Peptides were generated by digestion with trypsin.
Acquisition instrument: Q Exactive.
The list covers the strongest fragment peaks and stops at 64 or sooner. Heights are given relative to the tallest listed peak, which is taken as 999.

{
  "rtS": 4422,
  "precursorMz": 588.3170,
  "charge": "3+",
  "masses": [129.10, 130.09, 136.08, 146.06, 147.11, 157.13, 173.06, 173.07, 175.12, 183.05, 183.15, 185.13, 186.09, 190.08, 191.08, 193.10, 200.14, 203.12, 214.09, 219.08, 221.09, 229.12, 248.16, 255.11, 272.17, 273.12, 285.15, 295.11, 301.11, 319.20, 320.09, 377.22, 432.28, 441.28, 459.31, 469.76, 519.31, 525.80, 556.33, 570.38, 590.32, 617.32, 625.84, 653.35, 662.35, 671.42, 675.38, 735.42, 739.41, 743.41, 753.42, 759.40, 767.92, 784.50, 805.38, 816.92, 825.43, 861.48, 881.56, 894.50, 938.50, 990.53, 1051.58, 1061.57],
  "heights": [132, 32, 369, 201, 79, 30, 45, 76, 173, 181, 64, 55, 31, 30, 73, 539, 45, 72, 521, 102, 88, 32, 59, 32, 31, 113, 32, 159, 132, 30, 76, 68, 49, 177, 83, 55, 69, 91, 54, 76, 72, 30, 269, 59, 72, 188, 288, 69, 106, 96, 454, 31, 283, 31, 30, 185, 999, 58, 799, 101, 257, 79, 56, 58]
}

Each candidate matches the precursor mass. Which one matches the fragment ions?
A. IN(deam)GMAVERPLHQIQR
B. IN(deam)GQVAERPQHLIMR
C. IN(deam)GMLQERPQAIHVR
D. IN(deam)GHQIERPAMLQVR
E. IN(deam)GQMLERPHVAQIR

The answer is B.

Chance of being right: 99%
Fragment annotation: y1 = 175.12, y7 = 894.50, y8++ = 525.80, y9++ = 590.32, y10++ = 625.84, y11++ = 675.38, y12++ = 739.41, y13++ = 767.92, y14++ = 825.43, b2 = 229.12, y13-NH3++ = 759.40, y14-NH3++ = 816.92, int(GQV) = 285.15, int(N(deam)GQ) = 301.11